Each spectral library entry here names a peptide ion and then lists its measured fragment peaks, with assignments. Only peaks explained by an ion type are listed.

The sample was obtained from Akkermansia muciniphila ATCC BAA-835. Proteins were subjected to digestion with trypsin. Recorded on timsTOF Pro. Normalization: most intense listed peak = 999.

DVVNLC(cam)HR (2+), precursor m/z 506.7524
215.104   60 (b2)
312.178   60 (y2)
314.171   54 (b3)
428.212   65 (b4)
472.206   257 (y3)
541.300   24 (b5)
585.291   311 (y4)
682.306   94 (y5-NH3)
699.332   999 (y5)
781.375   108 (y6-NH3)
798.401   825 (y6)
897.468   34 (y7)
1012.498   707 (precursor)
Probability correct: 0.99

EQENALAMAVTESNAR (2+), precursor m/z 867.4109
258.108   49 (b2)
369.141   55 (b3-H2O)
447.229   133 (y4)
483.182   75 (b4-H2O)
501.192   66 (b4)
544.234   44 (a5)
554.219   336 (b5-H2O)
555.205   79 (b5-NH3)
572.228   265 (b5)
576.270   127 (y5)
657.317   93 (a6)
667.296   355 (b6-H2O)
677.318   477 (y6)
685.312   256 (b6)
738.855   63 (y14++)
756.350   202 (b7)
776.387   266 (y7)
847.424   407 (y8)
858.899   168 (precursor-NH3++)
869.370   105 (b8-H2O)
887.386   116 (b8)
940.411   84 (b9-H2O)
958.426   105 (b9)
978.464   275 (y9)
1049.501   318 (y10)
1057.494   50 (b10)
1162.589   107 (y11)
1733.807   999 (precursor)
Probability correct: 0.99

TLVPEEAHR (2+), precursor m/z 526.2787
215.139   21 (b2)
314.206   35 (b3)
383.214   36 (y3)
512.252   62 (y4)
641.298   98 (y5)
738.350   999 (y6)
820.395   10 (y7-NH3)
837.419   158 (y7)
Probability correct: 0.99